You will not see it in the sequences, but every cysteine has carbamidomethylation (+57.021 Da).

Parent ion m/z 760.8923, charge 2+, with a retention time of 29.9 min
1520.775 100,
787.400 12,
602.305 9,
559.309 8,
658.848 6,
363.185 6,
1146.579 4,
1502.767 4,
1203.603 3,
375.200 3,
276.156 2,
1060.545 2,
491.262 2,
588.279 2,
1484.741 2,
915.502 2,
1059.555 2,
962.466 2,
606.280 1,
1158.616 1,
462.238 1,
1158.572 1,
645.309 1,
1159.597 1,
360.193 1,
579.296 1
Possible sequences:
1. GFLGSGSKPMPVSEK (prob. 0.99)
Modifications: none; Molecular formula: C67H109N17O21S; Monoisotopic mass: 1519.7705 Da; Error: -0.3 ppm; Intensity explained: 91%; Cleavages seen: 9 of 14; Protein's organism: Caulobacter vibrioides
Fragment annotation: 276.156 -> y2 +EK | 363.185 -> y3 +S | 559.309 -> y5 +PV | 787.400 -> y7 +PM | 915.502 -> y8 +K | 1059.555 -> y10 +GS | 1146.579 -> y11 +S | 1203.603 -> y12 +G | 602.305 -> y12^2 | 658.848 -> y13^2 +L | 375.200 -> b4 | 462.238 -> b5 +S | 606.280 -> b7 +GS | 962.466 -> b10 +KPM | 1158.616 -> b12 +PV | 588.279 -> b7-H2O | 1520.775 -> p

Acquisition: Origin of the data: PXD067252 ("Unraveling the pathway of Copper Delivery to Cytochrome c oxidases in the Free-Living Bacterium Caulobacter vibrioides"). Organism: Caulobacter vibrioides NA1000. Proteolysis: trypsin. What were the spectra measured on? timsTOF Pro.